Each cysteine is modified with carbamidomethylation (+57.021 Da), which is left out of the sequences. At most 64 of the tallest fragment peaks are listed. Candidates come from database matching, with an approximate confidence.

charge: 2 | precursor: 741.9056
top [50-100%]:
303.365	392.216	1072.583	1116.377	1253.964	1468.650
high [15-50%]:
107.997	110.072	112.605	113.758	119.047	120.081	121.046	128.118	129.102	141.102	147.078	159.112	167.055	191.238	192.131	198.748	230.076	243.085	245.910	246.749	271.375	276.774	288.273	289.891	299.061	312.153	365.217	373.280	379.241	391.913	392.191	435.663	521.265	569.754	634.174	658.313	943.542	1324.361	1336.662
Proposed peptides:
* (pyro)-QISVEELQEALLK (90%)
Modified residues: cyclisation to pyroglutamate on the N-terminus
Elemental formula: C66H111N15O23
Theoretical neutral mass: 1481.7977 Da
Mass error: -0.7 ppm
Intensity explained: 14%
Neutral mass: 1481.797 Da
Annotated peaks:
m/z 129.102: y1-H2O
m/z 312.153: b3
m/z 373.280: y3
m/z 943.542: y8
m/z 1072.583: y9

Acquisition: The sample comes from Schistosoma mansoni. The protease used was trypsin. Measured on Q Exactive HF.